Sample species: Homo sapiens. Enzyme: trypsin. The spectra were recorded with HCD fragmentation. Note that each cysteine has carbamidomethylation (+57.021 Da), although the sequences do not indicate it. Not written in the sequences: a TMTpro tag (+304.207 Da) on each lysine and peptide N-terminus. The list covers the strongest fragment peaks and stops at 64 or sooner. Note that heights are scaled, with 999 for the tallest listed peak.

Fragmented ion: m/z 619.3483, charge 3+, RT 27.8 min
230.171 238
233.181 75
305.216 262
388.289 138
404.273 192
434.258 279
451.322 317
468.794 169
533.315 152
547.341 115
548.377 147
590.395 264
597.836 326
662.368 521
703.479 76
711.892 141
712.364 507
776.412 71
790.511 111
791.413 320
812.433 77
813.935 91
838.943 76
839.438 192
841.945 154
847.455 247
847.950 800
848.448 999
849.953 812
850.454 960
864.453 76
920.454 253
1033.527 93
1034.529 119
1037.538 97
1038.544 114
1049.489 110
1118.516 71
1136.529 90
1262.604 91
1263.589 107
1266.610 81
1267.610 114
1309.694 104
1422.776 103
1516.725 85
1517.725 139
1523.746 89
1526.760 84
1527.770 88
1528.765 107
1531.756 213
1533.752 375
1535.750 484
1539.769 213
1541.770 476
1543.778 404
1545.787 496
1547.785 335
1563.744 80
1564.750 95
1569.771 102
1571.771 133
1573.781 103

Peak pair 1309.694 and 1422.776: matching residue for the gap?
Taking the difference yields 113.082, in agreement with leucine or isoleucine (L/I), residue mass 113.084.

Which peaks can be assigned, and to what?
{"305.216": "cleaved tag", "404.273": "y4^2", "434.258": "b1", "451.322": "y1", "468.794": "y5^2", "533.315": "y6^2", "547.341": "b2", "590.395": "y2-17", "597.836": "y7^2", "662.368": "b3", "703.479": "y3-17", "711.892": "y9^2", "790.511": "y4-17", "791.413": "b4", "920.454": "b5", "1049.489": "b6", "1118.516": "b7-18", "1136.529": "b7", "1309.694": "y8", "1422.776": "y9"}

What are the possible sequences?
{"ELDEEESIRK": "very strong"}

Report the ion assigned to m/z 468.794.
What appears at m/z 468.794 is y5^2, namely the last 5 residues (ESIRK), charge 2+.